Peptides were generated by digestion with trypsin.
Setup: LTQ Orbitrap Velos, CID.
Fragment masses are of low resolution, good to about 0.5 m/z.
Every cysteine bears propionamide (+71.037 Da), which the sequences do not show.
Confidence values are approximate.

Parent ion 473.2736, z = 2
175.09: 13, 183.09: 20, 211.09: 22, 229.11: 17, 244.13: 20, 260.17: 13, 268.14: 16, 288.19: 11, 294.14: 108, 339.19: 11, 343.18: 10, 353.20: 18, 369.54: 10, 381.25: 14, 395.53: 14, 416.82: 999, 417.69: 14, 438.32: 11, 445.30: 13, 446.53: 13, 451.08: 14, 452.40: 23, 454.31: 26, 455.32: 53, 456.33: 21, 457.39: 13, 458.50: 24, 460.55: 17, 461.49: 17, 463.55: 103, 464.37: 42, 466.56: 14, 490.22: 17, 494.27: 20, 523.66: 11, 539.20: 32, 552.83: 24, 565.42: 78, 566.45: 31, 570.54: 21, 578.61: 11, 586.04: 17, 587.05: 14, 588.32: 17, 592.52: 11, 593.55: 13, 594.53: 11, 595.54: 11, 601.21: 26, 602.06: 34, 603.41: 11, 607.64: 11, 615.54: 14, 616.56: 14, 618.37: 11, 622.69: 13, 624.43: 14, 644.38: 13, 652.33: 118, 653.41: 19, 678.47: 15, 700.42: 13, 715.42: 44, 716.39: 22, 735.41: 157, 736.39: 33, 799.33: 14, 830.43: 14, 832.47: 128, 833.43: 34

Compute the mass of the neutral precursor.
944.533 Da; that is (m/z − 1.00728) times 2.

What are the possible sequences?
  IPGLAAEFK: very high

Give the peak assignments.
294.14 (y2) | 565.42 (y5) | 735.41 (y7) | 832.47 (y8) | 416.82 (y8^2) | 211.09 (b2) | 452.40 (b5) | 652.33 (b7) | 183.09 (a2) | 566.45 (y5 iso1) | 653.41 (b7 iso1) | 736.39 (y7 iso1) | 833.43 (y8 iso1)

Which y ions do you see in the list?
y2, y5, y7 and y8.

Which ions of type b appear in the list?
b2, b5 and b7.